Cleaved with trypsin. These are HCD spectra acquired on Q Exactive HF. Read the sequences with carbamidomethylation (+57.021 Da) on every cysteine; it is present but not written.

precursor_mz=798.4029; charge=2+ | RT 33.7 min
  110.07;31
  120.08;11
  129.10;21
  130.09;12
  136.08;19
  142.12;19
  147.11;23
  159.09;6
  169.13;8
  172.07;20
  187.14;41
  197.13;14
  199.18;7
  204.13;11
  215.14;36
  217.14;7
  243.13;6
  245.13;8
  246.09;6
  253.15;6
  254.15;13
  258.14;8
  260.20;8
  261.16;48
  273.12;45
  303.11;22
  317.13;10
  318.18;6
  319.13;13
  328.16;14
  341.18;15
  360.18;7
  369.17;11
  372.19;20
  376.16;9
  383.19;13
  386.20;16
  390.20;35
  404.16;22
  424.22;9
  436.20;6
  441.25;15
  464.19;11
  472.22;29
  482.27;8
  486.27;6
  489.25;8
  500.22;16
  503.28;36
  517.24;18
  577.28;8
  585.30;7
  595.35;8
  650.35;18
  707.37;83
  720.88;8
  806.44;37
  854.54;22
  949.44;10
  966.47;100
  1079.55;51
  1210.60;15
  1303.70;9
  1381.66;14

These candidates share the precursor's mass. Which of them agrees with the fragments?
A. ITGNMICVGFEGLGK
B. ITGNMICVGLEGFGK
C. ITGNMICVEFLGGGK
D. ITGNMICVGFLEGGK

D, ITGNMICVGFLEGGK. A count of matched b and y ions gives 13 for A, 12 for B, 13 for C and 15 for D.

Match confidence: confident, 99%
Peak annotations: 120.08 imm. F | 129.10 y1-H2O | 130.09 y1-NH3 | 147.11 y1 | 172.07 int GN | 187.14 a2 | 197.13 b2-H2O | 204.13 y2 | 215.14 b2 | 243.13 int LE | 246.09 int NM | 254.15 b3-H2O | 261.16 y3 | 273.12 int TGN | 303.11 int GNM | 317.13 int CVG | 318.18 int GFL | 369.17 b4-NH3 | 372.19 y4-H2O | 386.20 b4 | 390.20 y4 | 404.16 int TGNM | 464.19 int CVGF | 489.25 a5 | 500.22 b5-NH3 | 503.28 y5 | 517.24 b5 | 650.35 y6 | 707.37 y7 | 806.44 y8 | 949.44 y9-NH3 | 966.47 y9 | 1079.55 y10 | 1210.60 y11 | 1381.66 y13